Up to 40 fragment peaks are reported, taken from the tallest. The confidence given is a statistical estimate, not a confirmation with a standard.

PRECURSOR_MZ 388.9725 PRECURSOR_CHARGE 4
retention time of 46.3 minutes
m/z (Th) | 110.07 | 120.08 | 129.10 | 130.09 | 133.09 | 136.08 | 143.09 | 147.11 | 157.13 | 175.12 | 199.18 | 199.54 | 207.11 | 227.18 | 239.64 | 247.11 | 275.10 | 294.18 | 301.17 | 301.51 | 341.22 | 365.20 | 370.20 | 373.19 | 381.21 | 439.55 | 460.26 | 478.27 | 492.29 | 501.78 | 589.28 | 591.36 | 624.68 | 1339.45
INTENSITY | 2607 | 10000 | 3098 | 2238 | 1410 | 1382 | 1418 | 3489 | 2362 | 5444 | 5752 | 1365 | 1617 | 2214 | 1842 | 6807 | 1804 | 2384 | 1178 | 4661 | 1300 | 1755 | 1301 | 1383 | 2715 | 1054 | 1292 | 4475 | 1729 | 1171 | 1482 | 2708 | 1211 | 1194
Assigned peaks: 147.11 [y1 +K], 294.18 [y2 +F], 381.21 [y3 +S], 478.27 [y4 +P], 239.64 [y4²⁺], 227.18 [b2 +II], 341.22 [b3 +N], 591.36 [b5 +IH], 129.10 [y1-H2O], 130.09 [y1-NH3], 460.26 [y4-H2O], 199.18 [a2], 365.20 [internal NIH], 110.07 [immonium H], 120.08 [immonium F]
Plausible peptides: {"IINIHHSFLPSFK": "99%"}
Formula: C75H113N19O17
Mass error: +3.0 ppm
Share of listed intensity explained: 54%
Bond coverage: 7 of 12
Protein: Formyltetrahydrofolate deformylase (purU, A0ABY6IAB0)
Residues: 187-199
Residues whose order the peaks leave open: I4-H5, H6-L9

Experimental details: Sample organism: Streptomyces peucetius subsp. caesius. The industrial Streptomyces peucetius strain G001 was engineered with aclarubicin and rhodomycin pathway genes and a dnrS deletion to produce N,N-dimethylated anthracyclines. Label-free quantitative proteomics of the engineered strain MAG304, grown in E1 medium and harvested after 2, 3 or 4 days, was used to check whether the P450 DoxA is abundant enough. The peptides come from proteins digested with trypsin. The peptide ions were fragmented by HCD; the mass spectrometer was Q Exactive HF.